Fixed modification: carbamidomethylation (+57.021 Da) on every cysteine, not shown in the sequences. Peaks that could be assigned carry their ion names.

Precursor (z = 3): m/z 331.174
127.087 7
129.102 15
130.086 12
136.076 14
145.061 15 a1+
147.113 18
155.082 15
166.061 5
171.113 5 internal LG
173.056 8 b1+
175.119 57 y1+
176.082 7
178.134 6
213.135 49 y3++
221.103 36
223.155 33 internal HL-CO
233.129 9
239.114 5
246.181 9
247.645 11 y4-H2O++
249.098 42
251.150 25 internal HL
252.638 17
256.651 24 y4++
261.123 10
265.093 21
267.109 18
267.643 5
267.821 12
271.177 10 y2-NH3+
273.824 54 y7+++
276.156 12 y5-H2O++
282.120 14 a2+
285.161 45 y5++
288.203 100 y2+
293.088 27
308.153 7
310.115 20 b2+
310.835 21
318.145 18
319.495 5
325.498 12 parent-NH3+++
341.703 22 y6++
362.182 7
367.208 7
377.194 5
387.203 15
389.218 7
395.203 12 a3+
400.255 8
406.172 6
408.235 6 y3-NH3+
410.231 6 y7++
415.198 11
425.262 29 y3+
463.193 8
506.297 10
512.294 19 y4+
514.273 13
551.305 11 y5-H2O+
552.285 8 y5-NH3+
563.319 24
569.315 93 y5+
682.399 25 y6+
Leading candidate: [+43.0058]-EHLGSHIR (confidence 99%)
Modifications: carbamylation on the N-terminus | Calculated monoisotopic mass: 990.4995 Da | Backbone bonds with an ion: 7 of 7 | Protein match: Pro-interleukin-16 (IL16, Q14005) | Residues: 824-831 | Species: Homo sapiens | Residues whose order the peaks leave open: none

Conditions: The sample was prepared from Homo sapiens. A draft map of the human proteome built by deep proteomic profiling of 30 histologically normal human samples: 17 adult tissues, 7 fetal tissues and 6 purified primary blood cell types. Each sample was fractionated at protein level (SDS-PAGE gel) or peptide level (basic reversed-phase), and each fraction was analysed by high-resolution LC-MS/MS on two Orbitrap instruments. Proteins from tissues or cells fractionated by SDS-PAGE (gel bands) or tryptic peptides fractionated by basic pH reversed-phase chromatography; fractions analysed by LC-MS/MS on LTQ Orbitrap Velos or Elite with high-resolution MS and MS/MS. Experimental condition: clinical group: histologically normal; time: adult; material: CD4+ T cells; extract: basic reversed-phase peptide fractionation; method: basic reversed-phase fractionation, LTQ Orbitrap Elite; fraction: 23. For digestion, trypsin was used. How were the ions fragmented? By HCD.